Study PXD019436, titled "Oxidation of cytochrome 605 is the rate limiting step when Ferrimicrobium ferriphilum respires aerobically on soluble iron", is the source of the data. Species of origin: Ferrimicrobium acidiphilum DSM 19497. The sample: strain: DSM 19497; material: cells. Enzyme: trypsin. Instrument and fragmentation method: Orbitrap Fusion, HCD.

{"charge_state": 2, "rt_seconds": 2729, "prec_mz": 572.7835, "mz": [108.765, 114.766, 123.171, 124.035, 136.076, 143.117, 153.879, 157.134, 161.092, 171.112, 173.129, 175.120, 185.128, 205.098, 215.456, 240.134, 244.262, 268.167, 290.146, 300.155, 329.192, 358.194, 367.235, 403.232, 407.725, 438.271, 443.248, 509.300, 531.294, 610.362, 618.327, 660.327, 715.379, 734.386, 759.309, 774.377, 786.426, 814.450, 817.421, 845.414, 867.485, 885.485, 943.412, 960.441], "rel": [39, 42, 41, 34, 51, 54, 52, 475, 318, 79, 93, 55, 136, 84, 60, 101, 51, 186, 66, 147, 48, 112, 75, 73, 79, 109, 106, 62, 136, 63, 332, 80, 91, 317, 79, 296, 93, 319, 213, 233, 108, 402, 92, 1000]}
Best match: AIDANEQLDR [high, 99%]
PTMs: none; Theoretical neutral mass: 1143.5520 Da; Error: +0.4 ppm; Bonds covered: 8 of 9; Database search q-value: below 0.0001; From protein: Bacterial membrane protein YfhO (FEAC_03120, A0A0D8FXK0); Organism: Ferrimicrobium acidiphilum; Order taken from the database: A1-I2
Peaks accounted for: a2 at 157.134, y1 at 175.120, b2 at 185.128, y2 at 290.146, b3 at 300.155, y3 at 403.232, y4 at 531.294, y5 at 660.327, y6 at 774.377, y7 at 845.414, y8-NH3 at 943.412, y8 at 960.441